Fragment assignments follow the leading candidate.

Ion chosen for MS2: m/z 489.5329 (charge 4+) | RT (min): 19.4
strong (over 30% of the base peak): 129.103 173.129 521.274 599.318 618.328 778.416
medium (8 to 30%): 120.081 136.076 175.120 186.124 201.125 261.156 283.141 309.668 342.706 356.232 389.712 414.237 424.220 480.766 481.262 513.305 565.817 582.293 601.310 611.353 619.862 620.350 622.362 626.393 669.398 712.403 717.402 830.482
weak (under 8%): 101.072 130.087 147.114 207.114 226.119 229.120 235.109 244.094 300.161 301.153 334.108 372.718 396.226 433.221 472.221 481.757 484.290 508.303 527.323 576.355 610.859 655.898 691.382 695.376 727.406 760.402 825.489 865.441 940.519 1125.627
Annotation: 147.114: y1 +K | 261.156: y2 +N | 424.220: y3 +Y | 521.274: y4 +P | 618.328: y5 +P | 309.668: y5++ | 717.402: y6 +V | 830.482: y7 +I | 508.303: y9++ +GK | 565.817: y10++ +D | 622.362: y11++ +I | 356.232: b3 +KVQ | 484.290: b4 +Q | 599.318: b5 +D | 300.161: b5++ | 712.403: b6 +I | 825.489: b7 +I | 940.519: b8 +D | 1125.627: b10 +GK | 619.862: b11++ +I | 669.398: b12++ +V | 129.103: y1-H2O | 130.087: y1-NH3 | 301.153: y5-NH3++ | 727.406: y13-H2O++ | 582.293: b5-NH3 | 695.376: b6-NH3 | 610.859: b11-H2O++ | 611.353: b11-NH3++ | 186.124: internal-GK | 201.125: internal-DI-CO | 229.120: internal-DI | 244.094: internal-QD | 414.237: internal-IDGK | 472.221: internal-PPYN | 101.072: immonium Q | 136.076: immonium Y
Candidate peptides:
#1 KVQQDIIDGKIVPPYNK: 0.99
Modified residues: none
Elemental formula: C89H147N23O26
Monoisotopic mass: 1954.0888 Da
Error: +7.0 ppm
Share of listed intensity explained: 66%
Backbone bonds with an ion: 13 of 16
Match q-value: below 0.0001
Neutral mass: 1954.102 Da
Order taken from the database: K1-Q3, G9-K10

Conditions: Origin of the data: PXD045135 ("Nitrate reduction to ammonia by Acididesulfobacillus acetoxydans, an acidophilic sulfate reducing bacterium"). Taxon: Acididesulfobacillus acetoxydans. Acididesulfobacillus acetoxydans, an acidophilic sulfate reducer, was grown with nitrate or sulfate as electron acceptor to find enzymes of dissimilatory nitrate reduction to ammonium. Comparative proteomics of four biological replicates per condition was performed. Recorded for this sample: strain: DSM 29876; material: cells; medium: anoxic basal medium with glycerol and yeast extract; time: mid-exponential phase; treatment: sulfate as electron acceptor (20 mM sulfate). Proteins were proteolysed with trypsin. The instrument was Orbitrap Exploris 480, and the fragmentation method was HCD.